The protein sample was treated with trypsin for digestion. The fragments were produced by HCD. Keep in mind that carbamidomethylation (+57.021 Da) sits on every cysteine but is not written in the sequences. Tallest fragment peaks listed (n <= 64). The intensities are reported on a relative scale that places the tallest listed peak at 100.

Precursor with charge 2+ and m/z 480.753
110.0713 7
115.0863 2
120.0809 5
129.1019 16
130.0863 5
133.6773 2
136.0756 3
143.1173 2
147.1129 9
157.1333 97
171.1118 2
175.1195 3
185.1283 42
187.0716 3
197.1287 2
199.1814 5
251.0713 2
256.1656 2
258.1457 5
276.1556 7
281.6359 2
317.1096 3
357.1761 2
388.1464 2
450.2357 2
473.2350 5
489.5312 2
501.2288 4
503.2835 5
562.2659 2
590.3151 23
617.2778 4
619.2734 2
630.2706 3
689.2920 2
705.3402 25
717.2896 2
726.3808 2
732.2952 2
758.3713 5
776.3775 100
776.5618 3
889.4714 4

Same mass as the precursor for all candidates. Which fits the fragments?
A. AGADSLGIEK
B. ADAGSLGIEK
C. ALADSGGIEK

Answer: C
Looking at matched b and y ions, we get 3 for A, 4 for B and 9 for C.

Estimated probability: 0.99
Peak assignments:
mz,ion
129.1019,y1-H2O
130.0863,y1-NH3
143.1173,internal GI-CO
147.1129,y1
157.1333,a2
171.1118,internal GI
185.1283,b2
187.0716,internal AD
256.1656,b3
258.1457,y2-H2O
276.1556,y2
317.1096,internal DSGG
357.1761,internal GGIE
503.2835,y5
590.3151,y6
705.3402,y7
758.3713,y8-H2O
776.3775,y8
889.4714,y9